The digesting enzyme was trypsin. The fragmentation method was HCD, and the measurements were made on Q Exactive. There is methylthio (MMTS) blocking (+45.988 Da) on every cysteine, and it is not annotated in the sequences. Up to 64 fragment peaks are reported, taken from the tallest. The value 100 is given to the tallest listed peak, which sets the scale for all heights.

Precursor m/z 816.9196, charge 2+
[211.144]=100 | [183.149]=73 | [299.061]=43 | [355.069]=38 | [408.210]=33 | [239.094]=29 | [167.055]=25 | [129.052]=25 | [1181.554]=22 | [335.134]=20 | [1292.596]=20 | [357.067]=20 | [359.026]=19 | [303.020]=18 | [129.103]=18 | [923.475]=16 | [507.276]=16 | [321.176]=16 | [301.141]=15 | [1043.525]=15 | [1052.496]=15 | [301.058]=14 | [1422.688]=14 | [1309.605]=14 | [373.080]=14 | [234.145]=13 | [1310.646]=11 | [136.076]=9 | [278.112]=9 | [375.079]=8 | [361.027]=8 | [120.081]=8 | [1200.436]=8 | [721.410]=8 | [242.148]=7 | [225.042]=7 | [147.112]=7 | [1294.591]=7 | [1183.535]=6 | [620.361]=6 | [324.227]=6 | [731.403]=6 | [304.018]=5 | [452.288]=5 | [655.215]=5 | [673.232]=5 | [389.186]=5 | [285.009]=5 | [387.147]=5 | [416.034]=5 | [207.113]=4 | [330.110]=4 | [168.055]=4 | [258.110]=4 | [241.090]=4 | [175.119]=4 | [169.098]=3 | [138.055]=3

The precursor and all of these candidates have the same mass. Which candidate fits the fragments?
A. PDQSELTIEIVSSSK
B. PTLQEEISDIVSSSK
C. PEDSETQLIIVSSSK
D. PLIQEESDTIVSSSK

Choose D, PLIQEESDTIVSSSK.

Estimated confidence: 0.99
Marked peaks: 129.10 -> y1-H2O, 147.11 -> y1, 183.15 -> a2, 211.14 -> b2, 234.15 -> y2, 242.15 -> internal IQ, 258.11 -> internal QE, 321.18 -> y3, 324.23 -> b3, 387.15 -> internal QEE, 408.21 -> y4, 452.29 -> b4, 507.28 -> y5, 620.36 -> y6, 721.41 -> y7, 923.48 -> y9, 1052.50 -> y10, 1181.55 -> y11, 1292.60 -> y12-NH3, 1309.61 -> y12, 1422.69 -> y13